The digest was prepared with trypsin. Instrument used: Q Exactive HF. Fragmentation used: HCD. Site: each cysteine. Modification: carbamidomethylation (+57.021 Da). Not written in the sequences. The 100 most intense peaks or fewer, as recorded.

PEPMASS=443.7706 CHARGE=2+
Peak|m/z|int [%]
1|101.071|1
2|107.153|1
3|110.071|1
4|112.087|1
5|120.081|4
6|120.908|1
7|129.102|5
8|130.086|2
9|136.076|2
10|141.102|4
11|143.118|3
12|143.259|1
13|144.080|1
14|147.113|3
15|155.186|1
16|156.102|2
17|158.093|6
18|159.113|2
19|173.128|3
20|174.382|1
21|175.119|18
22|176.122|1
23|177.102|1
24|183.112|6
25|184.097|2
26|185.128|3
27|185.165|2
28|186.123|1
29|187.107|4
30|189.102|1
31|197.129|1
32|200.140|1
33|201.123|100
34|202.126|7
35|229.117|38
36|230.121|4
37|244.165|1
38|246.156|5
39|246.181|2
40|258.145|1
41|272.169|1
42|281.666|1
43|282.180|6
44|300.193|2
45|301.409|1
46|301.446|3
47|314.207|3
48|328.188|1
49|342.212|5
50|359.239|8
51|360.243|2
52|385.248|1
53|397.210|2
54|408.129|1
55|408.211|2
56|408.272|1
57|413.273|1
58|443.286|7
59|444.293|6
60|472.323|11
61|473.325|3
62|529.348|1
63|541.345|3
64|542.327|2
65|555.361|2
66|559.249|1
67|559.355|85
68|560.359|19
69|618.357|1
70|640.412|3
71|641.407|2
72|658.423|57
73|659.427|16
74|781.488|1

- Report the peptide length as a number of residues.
  Residue count: 8.

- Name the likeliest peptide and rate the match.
  DLVSLLAR
Match confidence: very strong

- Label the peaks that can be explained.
  - imm R-NH3, 112.087
- y1-NH3, 158.093
- int. VS-CO, 159.113
- y1, 175.119
- y1 M+1, 176.122
- int. LA, 185.128
- int. VS, 187.107
- a2, 201.123
- a2 M+1, 202.126
- b2, 229.117
- b2 M+1, 230.121
- y2, 246.156
- a3, 300.193
- int. SLL, 314.207
- b3, 328.188
- y3-NH3, 342.212
- y3, 359.239
- y3 M+1, 360.243
- b4-H2O, 397.210
- int. LVSL, 413.273
- y4, 472.323
- y4 M+1, 473.325
- y5-H2O, 541.345
- y5-NH3, 542.327
- y5, 559.355
- y5 M+1, 560.359
- y6-H2O, 640.412
- y6, 658.423
- y6 M+1, 659.427

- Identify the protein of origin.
  Alpha-L-iduronidase (IDUA, F7E202), residues 154 to 161.